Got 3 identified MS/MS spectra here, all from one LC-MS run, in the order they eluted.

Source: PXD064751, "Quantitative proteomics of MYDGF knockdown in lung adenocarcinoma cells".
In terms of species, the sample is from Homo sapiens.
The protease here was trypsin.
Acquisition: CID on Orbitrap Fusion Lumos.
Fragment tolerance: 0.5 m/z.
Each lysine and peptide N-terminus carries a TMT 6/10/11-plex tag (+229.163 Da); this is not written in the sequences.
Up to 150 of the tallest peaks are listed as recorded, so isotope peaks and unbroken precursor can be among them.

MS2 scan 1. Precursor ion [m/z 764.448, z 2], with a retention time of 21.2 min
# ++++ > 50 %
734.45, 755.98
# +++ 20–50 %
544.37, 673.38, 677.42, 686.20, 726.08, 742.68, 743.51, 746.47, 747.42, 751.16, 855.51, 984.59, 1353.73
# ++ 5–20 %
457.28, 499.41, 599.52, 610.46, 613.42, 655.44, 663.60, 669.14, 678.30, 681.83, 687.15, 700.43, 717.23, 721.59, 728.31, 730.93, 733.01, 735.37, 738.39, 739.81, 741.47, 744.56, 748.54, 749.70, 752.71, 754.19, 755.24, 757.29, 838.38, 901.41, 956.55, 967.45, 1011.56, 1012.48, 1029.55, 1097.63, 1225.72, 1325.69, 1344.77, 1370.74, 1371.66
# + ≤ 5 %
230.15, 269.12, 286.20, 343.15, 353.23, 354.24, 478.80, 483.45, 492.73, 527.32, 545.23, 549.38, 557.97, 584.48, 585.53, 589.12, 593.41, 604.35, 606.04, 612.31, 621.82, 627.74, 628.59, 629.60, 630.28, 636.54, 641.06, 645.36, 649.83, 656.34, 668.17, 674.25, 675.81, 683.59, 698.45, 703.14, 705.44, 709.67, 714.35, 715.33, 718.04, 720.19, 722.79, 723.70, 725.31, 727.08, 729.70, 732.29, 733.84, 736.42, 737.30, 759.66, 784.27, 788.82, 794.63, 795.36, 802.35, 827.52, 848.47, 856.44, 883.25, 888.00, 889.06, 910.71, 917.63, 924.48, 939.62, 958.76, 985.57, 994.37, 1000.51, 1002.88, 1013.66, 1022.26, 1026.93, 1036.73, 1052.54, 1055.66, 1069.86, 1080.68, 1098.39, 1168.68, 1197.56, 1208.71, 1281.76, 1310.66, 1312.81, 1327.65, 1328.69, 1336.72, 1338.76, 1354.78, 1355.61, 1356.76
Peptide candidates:
#1 LRQVEELQQR (confident)
PTMs: only the fixed ones
Bond coverage: 8 of 9
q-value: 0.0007
Marked peaks: 544.37: y4 | 673.38: y5 | 802.35: y6 | 901.41: y7 | 1029.55: y8 | 499.41: b2 | 855.51: b5 | 984.59: b6 | 1097.63: b7 | 1225.72: b8 | 613.42: b8^2 | 1353.73: b9 | 677.42: b9^2 | 286.20: y2-17 | 527.32: y4-17 | 655.44: y5-18 | 1011.56: y8-18 | 1012.48: y8-17 | 610.46: b3-17 | 967.45: b6-17 | 1080.68: b7-17 | 1208.71: b8-17 | 1336.72: b9-17 | 599.52: a3 | 698.45: a4 | 956.55: a6 | 755.24: precursor-18^2 | 545.23: y4+i | 674.25: y5+i | 856.44: b5+i | 985.57: b6+i | 1013.66: y8-17+i | 1354.78: b9+i

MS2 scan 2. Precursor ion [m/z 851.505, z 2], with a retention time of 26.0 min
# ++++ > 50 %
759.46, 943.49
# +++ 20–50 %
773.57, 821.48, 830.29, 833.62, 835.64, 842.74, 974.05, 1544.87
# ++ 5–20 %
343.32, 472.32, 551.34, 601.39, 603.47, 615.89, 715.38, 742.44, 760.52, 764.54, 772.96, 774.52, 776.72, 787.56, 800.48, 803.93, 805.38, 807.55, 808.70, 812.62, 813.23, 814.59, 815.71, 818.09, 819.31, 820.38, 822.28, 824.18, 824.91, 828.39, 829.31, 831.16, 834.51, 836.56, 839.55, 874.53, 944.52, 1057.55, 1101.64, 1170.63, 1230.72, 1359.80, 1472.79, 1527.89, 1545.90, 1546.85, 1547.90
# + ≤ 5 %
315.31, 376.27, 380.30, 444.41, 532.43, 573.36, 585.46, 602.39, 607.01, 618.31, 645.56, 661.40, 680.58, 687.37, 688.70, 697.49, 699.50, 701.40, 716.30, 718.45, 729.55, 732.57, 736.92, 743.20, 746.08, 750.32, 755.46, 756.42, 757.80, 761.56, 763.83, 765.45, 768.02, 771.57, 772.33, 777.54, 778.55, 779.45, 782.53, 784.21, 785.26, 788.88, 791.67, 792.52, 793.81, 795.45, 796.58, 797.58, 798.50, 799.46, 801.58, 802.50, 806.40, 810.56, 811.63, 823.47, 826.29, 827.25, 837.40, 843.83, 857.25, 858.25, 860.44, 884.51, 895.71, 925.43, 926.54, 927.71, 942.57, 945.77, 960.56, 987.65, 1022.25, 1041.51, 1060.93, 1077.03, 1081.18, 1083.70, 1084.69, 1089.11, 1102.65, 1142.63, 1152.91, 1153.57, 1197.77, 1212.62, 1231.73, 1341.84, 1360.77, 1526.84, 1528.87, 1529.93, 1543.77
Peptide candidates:
#1 LEENIDNIKR (confident)
PTMs: only the fixed ones
Bond coverage: 9 of 9
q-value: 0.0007
Marked peaks: 532.43: y2 | 645.56: y3 | 759.46: y4 | 874.53: y5 | 987.65: y6 | 1101.64: y7 | 1230.72: y8 | 615.89: y8^2 | 1359.80: y9 | 343.32: b1 | 472.32: b2 | 601.39: b3 | 715.38: b4 | 828.39: b5 | 943.49: b6 | 1057.55: b7 | 1170.63: b8 | 1527.89: b9 | 764.54: b9^2 | 742.44: y4-17 | 1083.70: y7-18 | 925.43: b6-18 | 926.54: b6-17 | 1153.57: b8-17 | 315.31: a1 | 573.36: a3 | 687.37: a4 | 842.74: precursor-18^2 | 602.39: b3+i | 716.30: b4+i | 760.52: y4+i | 829.31: b5+i | 944.52: b6+i | 1102.65: y7+i | 1231.73: y8+i | 1360.77: y9+i | 1528.87: b9+i

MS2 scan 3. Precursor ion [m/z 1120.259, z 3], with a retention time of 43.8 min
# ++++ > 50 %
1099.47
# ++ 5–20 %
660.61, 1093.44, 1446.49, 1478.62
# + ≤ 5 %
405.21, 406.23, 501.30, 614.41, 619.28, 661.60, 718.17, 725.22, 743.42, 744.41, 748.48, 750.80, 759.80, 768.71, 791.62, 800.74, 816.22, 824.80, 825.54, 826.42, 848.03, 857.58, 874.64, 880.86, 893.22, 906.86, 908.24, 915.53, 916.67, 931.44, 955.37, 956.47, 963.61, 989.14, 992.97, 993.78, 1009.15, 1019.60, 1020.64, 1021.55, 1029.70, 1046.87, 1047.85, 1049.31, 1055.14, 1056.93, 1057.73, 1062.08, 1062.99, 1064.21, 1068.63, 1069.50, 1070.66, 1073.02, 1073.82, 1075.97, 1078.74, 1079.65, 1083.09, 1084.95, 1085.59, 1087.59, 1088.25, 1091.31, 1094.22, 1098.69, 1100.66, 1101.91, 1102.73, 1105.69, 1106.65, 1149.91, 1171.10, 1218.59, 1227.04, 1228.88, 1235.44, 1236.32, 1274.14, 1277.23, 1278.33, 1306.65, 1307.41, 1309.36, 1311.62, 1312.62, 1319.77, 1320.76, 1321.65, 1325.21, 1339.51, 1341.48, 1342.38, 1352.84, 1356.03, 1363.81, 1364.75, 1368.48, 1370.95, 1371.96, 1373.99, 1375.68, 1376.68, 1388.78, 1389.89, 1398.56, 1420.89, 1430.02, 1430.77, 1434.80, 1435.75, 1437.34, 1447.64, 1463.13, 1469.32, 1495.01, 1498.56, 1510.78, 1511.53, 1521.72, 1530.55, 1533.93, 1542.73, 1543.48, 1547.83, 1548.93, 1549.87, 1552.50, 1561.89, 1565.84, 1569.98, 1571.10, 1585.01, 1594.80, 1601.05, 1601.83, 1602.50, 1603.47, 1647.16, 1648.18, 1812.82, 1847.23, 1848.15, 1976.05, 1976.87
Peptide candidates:
#1 AAELEM[Oxidation]ELNEHSLVIDTLKEVDETR (probable)
PTMs: oxidation on M6
Bond coverage: 2 of 24
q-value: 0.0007
Marked peaks: 660.61: y9^2 | 992.97: y15^2